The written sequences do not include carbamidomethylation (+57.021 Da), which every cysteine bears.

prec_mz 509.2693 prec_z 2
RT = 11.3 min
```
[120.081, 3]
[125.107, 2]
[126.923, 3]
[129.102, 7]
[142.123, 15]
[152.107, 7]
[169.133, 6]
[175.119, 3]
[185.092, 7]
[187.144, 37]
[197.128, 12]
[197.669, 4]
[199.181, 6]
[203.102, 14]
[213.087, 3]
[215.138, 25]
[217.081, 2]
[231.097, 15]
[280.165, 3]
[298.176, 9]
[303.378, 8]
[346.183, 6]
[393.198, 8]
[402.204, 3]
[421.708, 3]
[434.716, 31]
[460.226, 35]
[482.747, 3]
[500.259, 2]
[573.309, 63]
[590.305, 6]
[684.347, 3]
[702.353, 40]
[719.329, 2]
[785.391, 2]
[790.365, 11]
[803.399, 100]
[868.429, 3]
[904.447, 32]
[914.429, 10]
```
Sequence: LTTELNNGR
Confidence in the match: possible, 50%
Competing matches: LTTEINNGR - possible, 50%
Leucine and isoleucine cannot be told apart here.
Neutral mass: 1016.524 Da
Fragment annotation for the leading candidate:
y_1 175.12
int TT-H2O 185.09
a_2 187.14
b_2-H2O 197.13
int TT 203.10
int TE-H2O 213.09
b_2 215.14
int TE 231.10
b_3-H2O 298.18
y_3 346.18
y_7-H2O²⁺ 393.20
y_7²⁺ 402.20
y_4 460.23
precursor-H2O²⁺ 500.26
y_5 573.31
y_6-H2O 684.35
y_6 702.35
y_7-H2O 785.39
y_7 803.40
y_8 904.45

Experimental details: Protein digestion was performed with trypsin. Fragmentation: HCD.